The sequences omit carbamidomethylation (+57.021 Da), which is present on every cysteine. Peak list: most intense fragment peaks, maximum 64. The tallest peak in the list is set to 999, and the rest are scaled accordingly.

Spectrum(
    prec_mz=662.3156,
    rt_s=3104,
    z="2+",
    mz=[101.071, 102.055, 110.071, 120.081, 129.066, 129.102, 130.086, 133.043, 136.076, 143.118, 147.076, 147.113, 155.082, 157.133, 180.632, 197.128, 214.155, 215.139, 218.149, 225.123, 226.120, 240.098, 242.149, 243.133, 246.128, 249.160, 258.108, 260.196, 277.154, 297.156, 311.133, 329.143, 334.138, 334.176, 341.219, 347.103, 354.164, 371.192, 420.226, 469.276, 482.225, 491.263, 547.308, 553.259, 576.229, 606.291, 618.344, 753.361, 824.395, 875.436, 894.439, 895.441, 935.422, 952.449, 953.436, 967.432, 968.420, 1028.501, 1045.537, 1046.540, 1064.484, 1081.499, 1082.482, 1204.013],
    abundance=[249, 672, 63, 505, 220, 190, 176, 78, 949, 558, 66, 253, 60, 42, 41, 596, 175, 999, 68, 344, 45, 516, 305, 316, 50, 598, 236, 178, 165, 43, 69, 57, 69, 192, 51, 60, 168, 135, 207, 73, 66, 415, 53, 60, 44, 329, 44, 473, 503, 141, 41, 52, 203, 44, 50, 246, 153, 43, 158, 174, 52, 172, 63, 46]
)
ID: ELEQAFDACLK (confidence 0.99)
Calculated mass: 1322.6177 Da; Intensity explained: 58%; Cleavages seen: 9 of 10; Protein: Tryptophan synthase beta chain (trpB, P56142); Protein positions: 25-35; Precursor neutral mass: 1322.617 Da
Identified fragments:
- a2, 215.139
- a1, 102.055
- internal EQ-H2O, 240.098
- F immonium, 120.081
- y7, 824.395
- y6, 753.361
- y4, 491.263
- b2-H2O, 225.123
- y5, 606.291
- b2, 243.133
- y1, 147.113
- Q immonium, 101.071
- internal EQ, 258.108
- y3, 420.226
- y8-NH3, 935.422
- y1-H2O, 129.102
- y2, 260.196
- y1-NH3, 130.086
- y9, 1081.499
- b3-H2O, 354.164
- internal LEQ, 371.192
- C(cam) immonium, 133.043
- internal AFD, 334.138
- internal EQA-H2O, 311.133
- b4-H2O, 482.225
- b5-H2O, 553.259
- internal DAC, 347.103
- internal EQA, 329.143
- y9-NH3, 1064.484
- y8, 952.449

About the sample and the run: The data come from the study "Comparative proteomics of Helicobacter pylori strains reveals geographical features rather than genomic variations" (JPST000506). The sample: organism: Helicobacter pylori. The peptides result from digestion with trypsin.